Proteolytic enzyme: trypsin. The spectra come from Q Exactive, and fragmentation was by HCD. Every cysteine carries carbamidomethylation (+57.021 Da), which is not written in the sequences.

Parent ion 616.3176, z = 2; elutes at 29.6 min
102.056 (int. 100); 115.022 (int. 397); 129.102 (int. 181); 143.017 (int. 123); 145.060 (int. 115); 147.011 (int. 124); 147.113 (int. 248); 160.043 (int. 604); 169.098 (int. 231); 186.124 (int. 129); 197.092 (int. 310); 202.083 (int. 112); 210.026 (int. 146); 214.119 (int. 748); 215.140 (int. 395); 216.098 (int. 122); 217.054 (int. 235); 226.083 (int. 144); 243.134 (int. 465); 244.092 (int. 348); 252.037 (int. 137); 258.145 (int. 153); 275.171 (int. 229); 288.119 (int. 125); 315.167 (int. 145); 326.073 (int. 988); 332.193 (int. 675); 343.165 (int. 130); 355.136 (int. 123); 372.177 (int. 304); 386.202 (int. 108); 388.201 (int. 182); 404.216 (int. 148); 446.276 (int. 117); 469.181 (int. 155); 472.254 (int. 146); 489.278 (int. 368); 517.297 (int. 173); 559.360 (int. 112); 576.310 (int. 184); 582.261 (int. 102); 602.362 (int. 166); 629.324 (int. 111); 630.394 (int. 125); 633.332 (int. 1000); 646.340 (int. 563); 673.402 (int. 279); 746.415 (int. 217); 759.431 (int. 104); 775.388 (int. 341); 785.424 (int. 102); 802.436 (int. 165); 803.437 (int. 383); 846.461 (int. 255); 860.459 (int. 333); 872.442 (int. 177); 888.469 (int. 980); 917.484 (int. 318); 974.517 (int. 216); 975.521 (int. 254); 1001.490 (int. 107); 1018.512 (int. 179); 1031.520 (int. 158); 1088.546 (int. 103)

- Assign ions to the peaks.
  102.056 is Imm-E; 129.102 is y1-H2O; 147.113 is y1; 186.124 is a2; 197.092 is b2-NH3; 214.119 is b2; 288.119 is internal SEA; 315.167 is a3; 332.193 is y3; 343.165 is b3; 472.254 is y4-NH3; 489.278 is y4; 602.362 is y5; 673.402 is y6; 802.436 is y7; 872.442 is y8-NH3; 1001.490 is y9-NH3; 1018.512 is y9

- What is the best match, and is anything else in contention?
  VNESEAIR(+0.98)NAK
ID confidence: highly likely

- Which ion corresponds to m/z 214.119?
  The peak at m/z 214.119 belongs to b2, i.e. the first 2 residues (VN), charge 1+.

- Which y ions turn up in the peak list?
  y1, y3, y4, y5, y6, y7 and y9.

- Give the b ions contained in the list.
  b2 and b3.

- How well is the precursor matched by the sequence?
  The mass error is +0.2 ppm, as the calculated m/z is 616.3175.